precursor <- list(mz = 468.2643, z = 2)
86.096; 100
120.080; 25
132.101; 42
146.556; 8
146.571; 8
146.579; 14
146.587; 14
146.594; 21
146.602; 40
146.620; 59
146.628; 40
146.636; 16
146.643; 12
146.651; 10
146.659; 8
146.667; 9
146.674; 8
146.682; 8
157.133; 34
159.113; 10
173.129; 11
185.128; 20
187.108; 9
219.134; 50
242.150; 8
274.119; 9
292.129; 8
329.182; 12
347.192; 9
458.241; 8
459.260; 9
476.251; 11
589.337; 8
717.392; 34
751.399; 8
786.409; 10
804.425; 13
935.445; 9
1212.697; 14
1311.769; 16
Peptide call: ALGSFIQSL [99%]
Chemical formula: C43H70N10O13
Error: +1.8 ppm
Intensity explained: 55%
Cleavages seen: 7 of 8
Source protein: Protein MON2 homolog (MON2, Q7Z3U7)
Measured neutral mass: 934.514 Da
Peak identities: 86.096: imm L/I; 120.080: imm F; 132.101: y1; 157.133: a2; 185.128: b2; 219.134: y2; 242.150: b3; 274.119: int(GSF-H2O); 292.129: int(GSF); 329.182: b4; 347.192: y3; 458.241: b5-H2O; 459.260: p-H2O(2+); 476.251: b5; 589.337: b6; 717.392: b7; 751.399: y7; 786.409: b8-H2O; 804.425: b8

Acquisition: The sample analysed here came from Homo sapiens. The sample: run type: fraction series; strain: SK-N-MC expressing HLA-A*02:01; material: cells; health: Ewing sarcoma; treatment: untreated; extract: HLA class I peptides (bb7.2 immunoprecipitation); fraction: 4. No digest: the peptides were measured without adding a protease. Run on Orbitrap Fusion.